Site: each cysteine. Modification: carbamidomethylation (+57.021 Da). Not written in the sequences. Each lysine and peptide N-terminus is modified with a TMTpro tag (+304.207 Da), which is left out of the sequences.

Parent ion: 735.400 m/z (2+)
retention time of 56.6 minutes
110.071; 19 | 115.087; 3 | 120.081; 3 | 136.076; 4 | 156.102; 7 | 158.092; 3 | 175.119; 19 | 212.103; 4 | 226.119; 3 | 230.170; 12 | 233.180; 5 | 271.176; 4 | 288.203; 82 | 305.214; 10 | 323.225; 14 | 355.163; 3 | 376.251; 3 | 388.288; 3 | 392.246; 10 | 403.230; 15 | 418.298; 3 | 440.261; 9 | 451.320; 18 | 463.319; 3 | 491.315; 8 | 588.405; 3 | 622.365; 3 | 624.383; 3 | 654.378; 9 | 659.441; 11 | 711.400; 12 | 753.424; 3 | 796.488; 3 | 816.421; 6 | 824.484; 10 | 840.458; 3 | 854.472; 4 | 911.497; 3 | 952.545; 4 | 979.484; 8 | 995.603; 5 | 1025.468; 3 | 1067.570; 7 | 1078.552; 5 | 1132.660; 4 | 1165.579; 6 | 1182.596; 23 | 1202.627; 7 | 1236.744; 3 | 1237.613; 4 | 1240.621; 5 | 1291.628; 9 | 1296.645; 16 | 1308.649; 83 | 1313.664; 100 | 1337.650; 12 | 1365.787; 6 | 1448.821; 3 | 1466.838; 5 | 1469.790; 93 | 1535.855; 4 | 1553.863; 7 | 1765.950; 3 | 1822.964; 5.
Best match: SVYGLQN(+0.98)DIR
Probability: 0.99
Alternative assignments: nothing close
Calculated mass: 1468.7846 Da
Bond coverage: 9 of 9
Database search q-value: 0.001
Source protein: Regulator of G-protein signaling 7 (Rgs7, P49803)
Residues: 229-238
Neutral mass: 1468.785 Da
Ions assigned: immonium Y 136.08, y1-17 158.09, y1 175.12, y2-17 271.18, y2 288.20, intact tag 305.21, b1 392.25, y3 403.23, a2 463.32, b2 491.32, b3 654.38, b4 711.40, a5 796.49, y7 816.42, b5 824.48, b6 952.55, y8 979.48, b7 1067.57, y9 1078.55, b8-17 1165.58, b8 1182.60, p 1469.79

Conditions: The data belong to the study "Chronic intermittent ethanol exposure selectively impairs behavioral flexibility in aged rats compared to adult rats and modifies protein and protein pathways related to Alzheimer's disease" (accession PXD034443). In terms of species, the sample is from Rattus norvegicus. Recorded for this sample: material: hippocampus; time: young adult (8 weeks old at start); tmt mix: ethanol gavage and water gavage rats; fraction: 19. Protein cleavage by trypsin. Mass spectrometer used: Q Exactive HF.